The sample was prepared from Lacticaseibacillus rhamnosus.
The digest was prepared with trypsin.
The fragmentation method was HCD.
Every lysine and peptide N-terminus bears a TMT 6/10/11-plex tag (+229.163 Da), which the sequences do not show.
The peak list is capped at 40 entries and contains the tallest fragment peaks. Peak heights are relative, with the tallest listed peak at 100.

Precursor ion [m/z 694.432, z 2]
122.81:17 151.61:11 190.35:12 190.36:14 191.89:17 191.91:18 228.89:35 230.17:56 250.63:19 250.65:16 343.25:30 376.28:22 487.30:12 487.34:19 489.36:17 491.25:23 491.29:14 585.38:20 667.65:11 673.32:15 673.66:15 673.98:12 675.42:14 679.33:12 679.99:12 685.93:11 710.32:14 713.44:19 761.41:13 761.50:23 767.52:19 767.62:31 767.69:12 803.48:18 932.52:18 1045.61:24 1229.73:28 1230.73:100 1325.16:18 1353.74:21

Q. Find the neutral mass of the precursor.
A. First m/z − 1.00728, then × 2: 1386.849 Da.

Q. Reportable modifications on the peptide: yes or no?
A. None to report.

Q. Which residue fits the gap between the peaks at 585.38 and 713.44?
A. The interval measures 128.06 and matches glutamine (Q), residue mass 128.06.

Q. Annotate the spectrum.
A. 230.17 cleaved tag, 343.25 b1, 376.28 y1, 489.36 y2, 585.38 b3, 675.42 y4, 713.44 b4, 803.48 y5, 932.52 y6, 1045.61 y7

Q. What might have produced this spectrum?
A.
  LIEQGELK [0.99]

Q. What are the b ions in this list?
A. b1, b3 and b4.

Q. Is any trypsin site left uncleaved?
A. No site was missed.

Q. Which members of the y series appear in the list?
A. y1, y2, y4, y5, y6 and y7.

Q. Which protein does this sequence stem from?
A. Adenylate cyclase (BWR10_04030, A0AAX0K507), residues 91 to 98; it is shared, with other genes numbering 1.